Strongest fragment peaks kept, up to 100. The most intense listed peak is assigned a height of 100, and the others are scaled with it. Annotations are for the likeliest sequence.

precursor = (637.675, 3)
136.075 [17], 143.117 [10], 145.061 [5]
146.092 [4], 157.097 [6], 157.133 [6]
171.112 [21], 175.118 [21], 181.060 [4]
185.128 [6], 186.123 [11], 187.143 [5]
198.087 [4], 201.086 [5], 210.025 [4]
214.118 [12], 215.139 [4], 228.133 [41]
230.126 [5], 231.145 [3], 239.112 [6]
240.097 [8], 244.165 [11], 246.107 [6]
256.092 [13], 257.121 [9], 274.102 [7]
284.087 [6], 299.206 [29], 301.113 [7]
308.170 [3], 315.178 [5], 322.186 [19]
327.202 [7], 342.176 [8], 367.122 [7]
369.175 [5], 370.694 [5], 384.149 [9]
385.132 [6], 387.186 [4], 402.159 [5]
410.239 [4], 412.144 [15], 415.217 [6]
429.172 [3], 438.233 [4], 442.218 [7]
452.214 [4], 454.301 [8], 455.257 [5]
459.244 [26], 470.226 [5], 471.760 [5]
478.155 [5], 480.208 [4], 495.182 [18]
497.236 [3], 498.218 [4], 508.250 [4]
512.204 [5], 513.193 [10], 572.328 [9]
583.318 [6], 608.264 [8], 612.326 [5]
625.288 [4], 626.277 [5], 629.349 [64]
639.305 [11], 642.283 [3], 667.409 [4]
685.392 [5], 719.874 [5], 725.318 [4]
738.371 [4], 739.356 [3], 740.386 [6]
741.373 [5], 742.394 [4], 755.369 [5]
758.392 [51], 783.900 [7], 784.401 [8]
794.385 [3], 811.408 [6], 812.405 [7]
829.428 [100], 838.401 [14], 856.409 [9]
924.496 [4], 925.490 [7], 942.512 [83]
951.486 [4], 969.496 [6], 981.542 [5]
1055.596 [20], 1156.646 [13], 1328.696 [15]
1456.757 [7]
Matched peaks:
ion	m/z
y1 +R	175.118
y2 +F	322.186
y3 +H	459.244
y3 2+	230.126
y4 +L	572.328
y5 +G	629.349
y5 2+	315.178
y6 +E	758.392
y7 +A	829.428
y7 2+	415.217
y8 +L	942.512
y8 2+	471.760
y9 +I	1055.596
y10 +T	1156.646
y11 +D[+57.0215]	1328.696
y12 +Q	1456.757
b2 +IG	171.112
b3 +G	228.133
b4 +V	327.202
b5 +Q	455.257
b6 +Q	583.318
b7 +D[+57.0215]	755.369
b8 +T	856.409
b9 +I	969.496
y3-NH3	442.218
y5-NH3	612.326
y6-H2O	740.386
y6-H2O 2+	370.694
y7-NH3	812.405
y8-H2O	924.496
y8-NH3	925.490
y12-H2O 2+	719.874
y13-H2O 2+	783.900
y13-NH3 2+	784.401
b5-NH3	438.233
b8-H2O	838.401
b9-H2O	951.486
a2	143.117
a4	299.206
internal GV	157.097
internal LA-CO	157.133
internal LA	185.128
internal TI-CO	187.143
internal AE	201.086
internal GGV	214.118
internal TI	215.139
internal D[+57.0215]T-CO	246.107
internal D[+57.0215]T-H2O	256.092
internal QQ	257.121
internal D[+57.0215]T	274.102
internal QD[+57.0215]	301.113
internal GLH	308.170
internal GGVQ	342.176
internal D[+57.0215]TI-H2O	369.175
internal QD[+57.0215]T-H2O	384.149
internal D[+57.0215]TI	387.186
internal QD[+57.0215]T	402.159
internal QQD[+57.0215]	429.172
Likeliest peptide: IGGVQQD[+57.0215]TILAEGLHFR
Certainty: high, 90%
Could also be: none
Explained intensity: 76% | Cleavages seen: 15 of 16 | Protein match: Prohibitin-2 (PHB2, Q99623) | Observed mass: 1910.003 Da | Stretches of unproven order: I1-G2

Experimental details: The sample under study is from Homo sapiens. Recorded for this sample: run type: fraction series; strain: 143B osteosarcoma-derived cybrid; genotype: lacking mitochondrial MT-CO2 (Cox2); extract: blue-native gel slice, in-gel tryptic digest; fraction: 37. Digestion was done with trypsin. Setup: Q Exactive, HCD.